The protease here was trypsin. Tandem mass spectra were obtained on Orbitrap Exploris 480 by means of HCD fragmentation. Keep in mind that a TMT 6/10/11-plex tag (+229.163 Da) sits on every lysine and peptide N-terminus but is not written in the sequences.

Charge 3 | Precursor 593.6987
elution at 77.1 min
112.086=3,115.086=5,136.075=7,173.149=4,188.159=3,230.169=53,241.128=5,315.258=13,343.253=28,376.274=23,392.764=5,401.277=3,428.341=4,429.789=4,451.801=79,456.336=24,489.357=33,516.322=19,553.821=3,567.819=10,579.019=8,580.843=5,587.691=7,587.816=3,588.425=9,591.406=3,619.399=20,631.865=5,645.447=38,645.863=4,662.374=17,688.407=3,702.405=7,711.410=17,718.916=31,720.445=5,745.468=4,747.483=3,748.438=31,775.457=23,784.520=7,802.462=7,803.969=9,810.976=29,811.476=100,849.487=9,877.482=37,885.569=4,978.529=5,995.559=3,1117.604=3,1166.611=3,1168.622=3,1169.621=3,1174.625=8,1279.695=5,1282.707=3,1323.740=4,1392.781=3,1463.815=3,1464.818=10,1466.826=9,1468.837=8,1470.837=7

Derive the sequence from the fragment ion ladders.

Converting the precursor at m/z 593.6987 (3+) to neutral mass gives 1778.074 Da.

y ions in order from the C-terminus, measured from water plus a proton (19.018):
y1 376.274: +357.256 = K(+229.16)
y2 489.357: +113.083 = L/I
y3 588.425: +99.068 = V
y4 645.447: +57.022 = G
y? 1323.740: +678.293 = a gap that this step does not resolve
End of the y ladder to MH+: 455.34 = a gap consistent with L/I + L/I, after taking off the terminal +229.16

Reading from the N-terminal end, the b series starts at a proton (1.007):
b1 343.253: +342.246 = L/I with the terminal +229.16
b2 456.336: +113.083 = L/I
b3 619.399: +163.063 = Y
b4 748.438: +129.039 = E
b5 877.482: +129.044 = E
b6 978.529: +101.047 = T

Given the precursor mass, the b ion at 978.529 and the y ion at 645.447 break bonds that are 156.11 apart: R

The peptide matched here is LIYEETRGVLK; its mass is calculated as 1778.071 Da. The ladders do not distinguish L from I.

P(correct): 0.99
Peak labels:
112.086,Imm-R-NH3
136.075,Imm-Y
230.169,tag ion
315.258,a1
343.253,b1
376.274,y1
392.764,y5-NH3^2+
401.277,y5^2+
428.341,a2
451.801,y6^2+
456.336,b2
489.357,y2
516.322,y7^2+
567.819,b7^2+
580.843,y8^2+
587.691,prec-H2O^3+
587.816,b8-NH3^2+
588.425,y3
591.406,a3
619.399,b3
645.447,y4
645.863,b9^2+
662.374,y9^2+
702.405,b10^2+
718.916,y10^2+
720.445,a4
748.438,b4
784.520,y5-NH3
849.487,a5
877.482,b5
885.569,y6-NH3
978.529,b6
1117.604,b7-NH3
1174.625,b8-NH3
1323.740,y9